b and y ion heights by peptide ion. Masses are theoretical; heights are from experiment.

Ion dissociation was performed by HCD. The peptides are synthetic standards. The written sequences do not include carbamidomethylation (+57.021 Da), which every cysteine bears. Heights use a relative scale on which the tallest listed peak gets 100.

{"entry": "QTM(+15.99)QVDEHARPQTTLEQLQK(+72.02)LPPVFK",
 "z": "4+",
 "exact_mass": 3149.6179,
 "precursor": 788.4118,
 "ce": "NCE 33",
 "mz_array": [147.11, 197.13, 230.11, 294.18, 350.72, 377.15, 393.25, 490.30, 514.81, 547.25, 571.35, 587.36, 604.28, 627.96, 670.65, 700.44, 719.30, 769.85, 817.74, 820.38, 876.92, 900.56, 941.44, 1005.47, 1028.61, 1062.01, 1126.04, 1141.70, 1212.54, 1226.10],
 "intensity_array": [7, 3, 2, 21, 1, 3, 2, 13, 1, 5, 1, 100, 1, 4, 1, 23, 1, 1, 2, 3, 4, 17, 16, 19, 10, 8, 15, 4, 3, 3],
 "ion": ["y1", "y3 2+", "b2", "y2", "y6 2+", "b3", "y3", "y4", "y8 2+", "b14 3+", "y9 2+", "y5", "b5", "b16 3+", "b17 3+", "y6", "b6", "b13 2+", "b20 3+", "b14 2+", "b15 2+", "y7", "b16 2+", "b17 2+", "y8", "b18 2+", "b19 2+", "y9", "b10", "b20 2+"]}

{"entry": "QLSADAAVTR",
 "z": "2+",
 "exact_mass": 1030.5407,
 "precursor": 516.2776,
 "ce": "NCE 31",
 "mz_array": [175.12, 242.15, 276.17, 329.18, 375.24, 400.22, 452.25, 515.25, 517.31, 586.28, 657.32, 703.37],
 "intensity_array": [6, 1, 1, 2, 1, 1, 1, 1, 100, 1, 1, 1],
 "ion": ["y1", "b2", "y2", "b3", "y3", "b4", "y9 2+", "b5", "y5", "b6", "b7", "y7"]}

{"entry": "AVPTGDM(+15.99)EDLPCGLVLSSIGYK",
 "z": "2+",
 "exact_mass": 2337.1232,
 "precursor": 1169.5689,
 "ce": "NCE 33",
 "mz_array": [147.11, 171.11, 268.17, 310.18, 367.20, 369.21, 480.28, 567.31, 598.82, 654.35, 767.43, 866.50, 979.58, 1036.60, 1045.45, 1359.56],
 "intensity_array": [45, 30, 13, 32, 100, 13, 34, 48, 8, 85, 91, 63, 9, 35, 11, 13],
 "ion": ["y1", "b2", "b3", "y2", "y3", "b4", "y4", "y5", "y11 2+", "y6", "y7", "y8", "y9", "y10", "b10", "b13"]}